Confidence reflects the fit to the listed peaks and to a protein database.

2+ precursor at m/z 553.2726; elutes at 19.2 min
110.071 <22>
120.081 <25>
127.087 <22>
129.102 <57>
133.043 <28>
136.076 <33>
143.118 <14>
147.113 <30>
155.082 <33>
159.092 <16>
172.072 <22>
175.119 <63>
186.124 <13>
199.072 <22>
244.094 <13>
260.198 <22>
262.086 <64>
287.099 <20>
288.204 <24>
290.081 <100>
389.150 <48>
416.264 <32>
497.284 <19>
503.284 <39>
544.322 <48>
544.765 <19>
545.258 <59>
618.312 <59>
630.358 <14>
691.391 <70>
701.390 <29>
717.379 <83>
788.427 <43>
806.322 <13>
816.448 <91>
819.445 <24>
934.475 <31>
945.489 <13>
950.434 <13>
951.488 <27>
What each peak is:
175.12,y1 +R
288.20,y2 +L
416.26,y3 +Q
544.32,y4 +Q
691.39,y5 +F
819.45,y6 +Q
934.48,y7 +D
172.07,b2 +GN
287.10,b3 +D
544.77,precursor-NH3 2+
120.08,imm. F
Candidate sequences:
#1 GNDQFQQLR (confident)
Modified residues: none | Molecular formula: C46H72N16O16 | Calculated mass: 1104.5312 Da | Intensity explained: 27% | Cleavages seen: 7 of 8 | Observed mass: 1104.531 Da | Order taken from the database: G1-N2
Apparently also in the isolation window: C[Carbamidomethyl]EVVDGGELK (2+, m/z 553.27): y1 147.11, y2 260.20, b2 290.08, b3 389.15, y5 503.28, y6 618.31, y7 717.38, y8 816.45, y9 945.49

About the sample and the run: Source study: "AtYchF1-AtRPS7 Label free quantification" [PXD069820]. Sample source (organism): Arabidopsis thaliana. Sample details: material: whole seedlings; time: 11 days old. The proteins had been digested by trypsin. Measured on Orbitrap Fusion Lumos (HCD).